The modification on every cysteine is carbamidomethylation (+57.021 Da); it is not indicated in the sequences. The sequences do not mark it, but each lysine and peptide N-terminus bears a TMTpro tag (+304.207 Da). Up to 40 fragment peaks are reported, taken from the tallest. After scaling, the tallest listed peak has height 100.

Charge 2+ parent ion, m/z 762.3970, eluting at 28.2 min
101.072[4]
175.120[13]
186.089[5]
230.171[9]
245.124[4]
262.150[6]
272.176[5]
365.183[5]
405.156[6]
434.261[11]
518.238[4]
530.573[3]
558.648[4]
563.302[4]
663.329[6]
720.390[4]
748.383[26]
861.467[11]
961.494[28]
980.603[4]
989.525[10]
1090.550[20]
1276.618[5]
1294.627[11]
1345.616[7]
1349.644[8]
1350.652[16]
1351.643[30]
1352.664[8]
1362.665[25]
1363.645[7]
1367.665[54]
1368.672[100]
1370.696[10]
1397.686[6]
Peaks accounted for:
175.120 → y1
262.150 → y2
663.329 → y5
961.494 → y8
1090.550 → y9
434.261 → b1
563.302 → b2
748.383 → b4
861.467 → b5
989.525 → b6
245.124 → y2-NH3
405.156 → y3-NH3
518.238 → y4-NH3
720.390 → a4
101.072 → immonium Q
Best hit: EEGQLQLCSR
Confidence in the match: secure, 99%
Close rivals: none found
Modified residues: only the fixed ones
Chemical formula: C56[13C]7H107N17[15N]2O22S
Monoisotopic mass: 1522.7734 Da
Precursor error: +3.9 ppm
Intensity explained: 33%
Bonds covered: 7 of 9
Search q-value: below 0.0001
Taxon: Mus musculus
Stretches of unproven order: G3-Q4, L7-C8

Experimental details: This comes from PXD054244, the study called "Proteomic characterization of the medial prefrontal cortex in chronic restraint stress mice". Source organism: Mus musculus. Recorded for this sample: material: medial prefrontal cortex. Cleavage enzyme: trypsin. Note that the instrument was Orbitrap Fusion Lumos.